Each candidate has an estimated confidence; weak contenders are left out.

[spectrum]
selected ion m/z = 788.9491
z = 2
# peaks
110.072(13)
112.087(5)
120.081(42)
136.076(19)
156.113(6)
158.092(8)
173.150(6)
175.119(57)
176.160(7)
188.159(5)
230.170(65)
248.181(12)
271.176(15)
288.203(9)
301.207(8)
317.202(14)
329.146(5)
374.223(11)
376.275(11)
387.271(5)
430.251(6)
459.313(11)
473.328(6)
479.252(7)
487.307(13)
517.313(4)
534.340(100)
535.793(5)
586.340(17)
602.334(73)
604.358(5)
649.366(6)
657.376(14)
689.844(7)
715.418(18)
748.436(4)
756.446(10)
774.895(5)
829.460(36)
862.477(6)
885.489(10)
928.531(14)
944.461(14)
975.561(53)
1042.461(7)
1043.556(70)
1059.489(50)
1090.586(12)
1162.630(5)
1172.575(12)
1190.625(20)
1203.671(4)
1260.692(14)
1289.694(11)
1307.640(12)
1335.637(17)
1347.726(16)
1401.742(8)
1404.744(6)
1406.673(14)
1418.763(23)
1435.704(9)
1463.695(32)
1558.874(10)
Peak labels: 112.09 imm(R-NH3), 120.08 imm(F), 158.09 y1-NH3, 175.12 y1, 230.17 tag ion, 271.18 y2-NH3, 288.20 y2, 317.20 b1, 329.15 internal-NVD, 374.22 b2, 387.27 y3, 459.31 a3, 487.31 b3, 517.31 y4-NH3, 534.34 y4, 602.33 b4, 649.37 y5, 715.42 b5, 748.44 y6, 829.46 b6, 862.48 y7, 928.53 b7, 975.56 y8, 1043.56 b8, 1090.59 y9, 1162.63 a9, 1190.63 b9, 1203.67 y10, 1260.69 y11, 1289.69 b10
Proposed sequence: [+229.1629]-SGLDLNVDFVIR
Conf.: firm, 99%
Monoisotopic mass: 1575.8823 Da; Mass error: +0.8 ppm; Explained intensity: 63%; Bonds covered: 11 of 11; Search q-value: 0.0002; From protein: 2-succinyl-5-enolpyruvyl-6-hydroxy-3-cyclohexene-1-carboxylate synthase (menD, Q99V50); Taxon: Staphylococcus aureus

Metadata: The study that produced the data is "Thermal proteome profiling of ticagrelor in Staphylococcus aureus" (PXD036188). Sample organism: Staphylococcus aureus. Sample conditions: tmt mix: ticagrelor doses and temperatures (2D thermal proteome profiling). The digesting enzyme was trypsin. Recorded on Q Exactive.